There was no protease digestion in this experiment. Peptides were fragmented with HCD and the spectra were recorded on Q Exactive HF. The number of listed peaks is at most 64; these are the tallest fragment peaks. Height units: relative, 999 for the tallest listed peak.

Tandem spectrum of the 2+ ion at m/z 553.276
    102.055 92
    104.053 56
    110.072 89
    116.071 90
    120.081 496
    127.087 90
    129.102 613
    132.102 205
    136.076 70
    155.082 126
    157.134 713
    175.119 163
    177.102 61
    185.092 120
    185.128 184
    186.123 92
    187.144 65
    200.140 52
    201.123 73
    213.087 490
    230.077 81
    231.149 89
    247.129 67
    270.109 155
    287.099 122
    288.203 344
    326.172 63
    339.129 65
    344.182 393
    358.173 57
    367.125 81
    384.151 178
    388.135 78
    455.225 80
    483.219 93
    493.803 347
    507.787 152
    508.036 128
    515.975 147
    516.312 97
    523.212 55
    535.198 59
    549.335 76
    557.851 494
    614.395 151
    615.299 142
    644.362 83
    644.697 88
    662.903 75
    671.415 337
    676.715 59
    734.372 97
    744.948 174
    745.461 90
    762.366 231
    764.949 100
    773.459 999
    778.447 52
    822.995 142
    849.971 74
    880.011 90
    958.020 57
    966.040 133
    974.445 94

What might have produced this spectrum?
KVEEEFPDL
Confidence in the match: firm
Runners-up: none close

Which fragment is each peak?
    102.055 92 immonium E
    104.053 56 none
    110.072 89 none
    116.071 90 none
    120.081 496 immonium F
    127.087 90 none
    129.102 613 none
    132.102 205 y(1)
    136.076 70 none
    155.082 126 none
    157.134 713 none
    175.119 163 none
    177.102 61 none
    185.092 120 none
    185.128 184 none
    186.123 92 none
    187.144 65 none
    200.140 52 none
    201.123 73 none
    213.087 490 none
    230.077 81 none
    231.149 89 none
    247.129 67 y(2)
    270.109 155 none
    287.099 122 none
    288.203 344 none
    326.172 63 y(3)-H2O
    339.129 65 none
    344.182 393 y(3)
    358.173 57 none
    367.125 81 none
    384.151 178 none
    388.135 78 none
    455.225 80 none
    483.219 93 none
    493.803 347 none
    507.787 152 none
    508.036 128 none
    515.975 147 none
    516.312 97 none
    523.212 55 none
    535.198 59 none
    549.335 76 none
    557.851 494 none
    614.395 151 none
    615.299 142 b(5)
    644.362 83 none
    644.697 88 none
    662.903 75 none
    671.415 337 none
    676.715 59 none
    734.372 97 a(6)
    744.948 174 none
    745.461 90 none
    762.366 231 b(6)
    764.949 100 none
    773.459 999 none
    778.447 52 none
    822.995 142 none
    849.971 74 none
    880.011 90 none
    958.020 57 none
    966.040 133 none
    974.445 94 b(8)

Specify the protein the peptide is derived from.
creatine kinase (C7ASM1), residues 15 to 23.

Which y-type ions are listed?
y1, y2 and y3.